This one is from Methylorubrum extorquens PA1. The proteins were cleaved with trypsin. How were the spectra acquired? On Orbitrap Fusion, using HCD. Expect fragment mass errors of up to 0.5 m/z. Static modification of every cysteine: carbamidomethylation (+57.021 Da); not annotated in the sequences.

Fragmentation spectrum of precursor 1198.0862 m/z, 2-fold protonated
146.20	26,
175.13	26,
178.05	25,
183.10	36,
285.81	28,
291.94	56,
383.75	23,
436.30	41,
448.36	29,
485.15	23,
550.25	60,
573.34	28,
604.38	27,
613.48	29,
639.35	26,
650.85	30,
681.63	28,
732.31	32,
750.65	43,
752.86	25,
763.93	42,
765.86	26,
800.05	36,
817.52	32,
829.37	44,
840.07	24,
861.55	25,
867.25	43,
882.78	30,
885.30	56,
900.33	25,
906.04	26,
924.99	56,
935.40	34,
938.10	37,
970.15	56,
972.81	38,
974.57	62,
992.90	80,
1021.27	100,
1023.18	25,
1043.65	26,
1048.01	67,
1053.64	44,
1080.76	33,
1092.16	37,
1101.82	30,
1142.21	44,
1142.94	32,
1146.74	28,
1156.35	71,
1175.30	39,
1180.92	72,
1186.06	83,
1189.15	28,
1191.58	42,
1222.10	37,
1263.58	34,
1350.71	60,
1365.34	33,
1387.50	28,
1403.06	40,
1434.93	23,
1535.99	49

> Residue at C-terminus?
Arginine, symbol R.

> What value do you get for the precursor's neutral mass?
With 1.00728 as the proton mass, (m/z − 1.00728) × 2 = 2394.158 Da.

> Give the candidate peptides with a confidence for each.
YQGVVALEGQSLEEAAHQYFR
Confidence: high

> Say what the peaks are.
175.13 → y1
291.94 → b2
448.36 → b4
485.15 → y3
613.48 → y4
750.65 → y5
900.33 → b9-NH3
924.99 → y16^2+
974.57 → y17^2+
1043.65 → y19-H2O^2+
1189.15 → precursor-H2O^2+
1263.58 → y10
1350.71 → y11
1535.99 → y13